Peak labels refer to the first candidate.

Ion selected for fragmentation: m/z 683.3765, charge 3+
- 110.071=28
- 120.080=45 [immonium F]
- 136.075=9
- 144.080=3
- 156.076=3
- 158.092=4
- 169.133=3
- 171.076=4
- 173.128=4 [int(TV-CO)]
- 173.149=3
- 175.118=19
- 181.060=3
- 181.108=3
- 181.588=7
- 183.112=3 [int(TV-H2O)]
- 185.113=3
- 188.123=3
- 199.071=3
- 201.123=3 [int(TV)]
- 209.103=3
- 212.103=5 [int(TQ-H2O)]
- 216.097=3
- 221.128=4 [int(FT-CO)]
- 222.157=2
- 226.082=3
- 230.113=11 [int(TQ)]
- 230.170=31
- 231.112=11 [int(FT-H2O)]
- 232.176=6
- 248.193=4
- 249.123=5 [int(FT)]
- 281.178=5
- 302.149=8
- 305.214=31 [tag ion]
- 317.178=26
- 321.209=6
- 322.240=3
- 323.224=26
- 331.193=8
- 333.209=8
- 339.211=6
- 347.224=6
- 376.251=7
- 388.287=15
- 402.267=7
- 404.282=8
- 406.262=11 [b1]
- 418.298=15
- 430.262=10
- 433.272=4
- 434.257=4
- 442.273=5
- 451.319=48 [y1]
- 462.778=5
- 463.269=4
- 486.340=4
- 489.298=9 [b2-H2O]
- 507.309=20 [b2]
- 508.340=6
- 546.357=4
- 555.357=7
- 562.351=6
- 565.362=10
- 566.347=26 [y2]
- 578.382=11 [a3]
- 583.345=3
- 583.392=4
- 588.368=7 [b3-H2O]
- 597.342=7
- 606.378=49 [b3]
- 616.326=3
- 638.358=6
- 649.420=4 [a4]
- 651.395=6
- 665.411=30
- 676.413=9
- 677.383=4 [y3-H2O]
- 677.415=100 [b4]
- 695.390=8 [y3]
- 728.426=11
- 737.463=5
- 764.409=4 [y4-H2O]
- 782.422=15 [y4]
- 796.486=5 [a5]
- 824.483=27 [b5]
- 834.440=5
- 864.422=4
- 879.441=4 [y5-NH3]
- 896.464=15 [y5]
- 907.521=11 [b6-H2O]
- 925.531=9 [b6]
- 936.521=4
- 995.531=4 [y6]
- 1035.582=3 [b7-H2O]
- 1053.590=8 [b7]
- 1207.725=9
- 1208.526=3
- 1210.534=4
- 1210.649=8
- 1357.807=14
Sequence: [TMTpro]-TTVAFTQVNSEDK[TMTpro] [very high, 99%]
Modified residues: a TMTpro tag on the N-terminus and a TMTpro tag on K13
Monoisotopic mass: 2047.1083 Da
Precursor mass error: -0.3 ppm
Bonds covered: 12 of 12
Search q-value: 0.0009
Species: Mus musculus
Neutral mass: 2047.108 Da

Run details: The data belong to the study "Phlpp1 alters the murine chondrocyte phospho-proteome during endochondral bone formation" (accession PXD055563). The sample derives from Mus musculus. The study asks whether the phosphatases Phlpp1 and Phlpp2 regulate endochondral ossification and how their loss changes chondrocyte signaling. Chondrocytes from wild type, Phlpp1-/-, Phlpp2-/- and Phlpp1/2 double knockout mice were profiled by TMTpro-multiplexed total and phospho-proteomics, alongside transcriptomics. Sample conditions: material: chondrocytes; extract: total protein (unenriched); fraction: 05. The digesting enzyme was trypsin. Instrument used: Orbitrap Fusion Lumos.